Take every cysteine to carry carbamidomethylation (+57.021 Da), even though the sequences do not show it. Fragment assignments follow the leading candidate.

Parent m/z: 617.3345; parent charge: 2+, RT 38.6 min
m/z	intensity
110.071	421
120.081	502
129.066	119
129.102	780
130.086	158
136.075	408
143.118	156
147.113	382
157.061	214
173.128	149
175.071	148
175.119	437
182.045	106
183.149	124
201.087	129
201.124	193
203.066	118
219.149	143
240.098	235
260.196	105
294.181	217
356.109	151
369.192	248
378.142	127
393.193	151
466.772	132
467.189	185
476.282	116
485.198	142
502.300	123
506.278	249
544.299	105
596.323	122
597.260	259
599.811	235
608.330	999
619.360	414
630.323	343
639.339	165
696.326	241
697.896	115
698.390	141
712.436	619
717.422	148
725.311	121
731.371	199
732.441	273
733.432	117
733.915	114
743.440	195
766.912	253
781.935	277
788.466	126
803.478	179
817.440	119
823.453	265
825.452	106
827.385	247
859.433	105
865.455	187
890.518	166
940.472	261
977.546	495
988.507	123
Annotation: y1 +R (175.119), y3 +SM (393.193), y4 +L (506.278), y5 +L (619.360), y6 +L (732.441), y7 +A (803.478), y8 +S (890.518), y9 +S (977.546), y10-H2O++ (544.299), b2-NH3 (240.098), b5-NH3 (485.198), b8-H2O (823.453), parent-H2O++ (608.330)
Candidate peptides:
* QQSSALLLSMR - 99%
Calculated monoisotopic mass: 1232.6547 Da
Precursor error: -0.2 ppm
Matched intensity: 28%
Precursor neutral mass: 1232.654 Da

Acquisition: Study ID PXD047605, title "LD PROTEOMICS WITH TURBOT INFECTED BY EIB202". The sample originates from Scophthalmus maximus. The proteins had been digested by trypsin. Mass spectrometer: Q Exactive HF. Fragmentation method: HCD.